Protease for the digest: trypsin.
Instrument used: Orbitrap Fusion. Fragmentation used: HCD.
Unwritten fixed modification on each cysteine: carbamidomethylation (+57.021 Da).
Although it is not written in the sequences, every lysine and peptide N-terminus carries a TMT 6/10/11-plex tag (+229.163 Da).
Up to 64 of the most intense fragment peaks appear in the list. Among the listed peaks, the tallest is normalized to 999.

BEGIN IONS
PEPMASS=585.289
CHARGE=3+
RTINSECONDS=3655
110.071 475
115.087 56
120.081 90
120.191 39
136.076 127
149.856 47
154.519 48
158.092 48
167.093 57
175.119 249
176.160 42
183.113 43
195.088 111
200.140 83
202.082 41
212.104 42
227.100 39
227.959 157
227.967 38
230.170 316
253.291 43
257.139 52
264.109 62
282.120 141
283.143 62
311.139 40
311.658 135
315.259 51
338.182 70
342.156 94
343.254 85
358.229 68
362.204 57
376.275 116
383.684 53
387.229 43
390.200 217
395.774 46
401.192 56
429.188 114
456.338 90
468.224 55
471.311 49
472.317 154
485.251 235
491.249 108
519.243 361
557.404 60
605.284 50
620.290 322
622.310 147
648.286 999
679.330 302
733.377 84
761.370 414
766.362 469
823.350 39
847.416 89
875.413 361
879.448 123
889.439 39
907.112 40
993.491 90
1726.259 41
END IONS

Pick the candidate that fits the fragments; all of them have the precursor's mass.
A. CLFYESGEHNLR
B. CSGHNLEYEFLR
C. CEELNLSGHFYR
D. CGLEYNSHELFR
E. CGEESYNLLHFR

Candidate C: CEELNLSGHFYR.

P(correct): 99%
Marked peaks:
m/z 110.07: Imm-H
m/z 120.08: Imm-F
m/z 136.08: Imm-Y
m/z 158.09: y1-17
m/z 167.09: int. GH-28
m/z 175.12: y1
m/z 195.09: int. GH
m/z 230.17: cleaved tag
m/z 264.11: int. SGH-18
m/z 282.12: int. SGH
m/z 283.14: int. FY-28
m/z 311.14: int. FY
m/z 311.66: y4^2
m/z 338.18: y2
m/z 342.16: int. GHF
m/z 362.20: a1
m/z 383.68: y6^2
m/z 390.20: b1
m/z 429.19: int. SGHF
m/z 468.22: y3-17
m/z 485.25: y3
m/z 491.25: a2
m/z 519.24: b2
m/z 605.28: y4-17
m/z 620.29: a3
m/z 622.31: y4
m/z 648.29: b3
m/z 679.33: y5
m/z 733.38: a4
m/z 761.37: b4
m/z 766.36: y6
m/z 847.42: a5
m/z 875.41: b5
m/z 879.45: y7
m/z 993.49: y8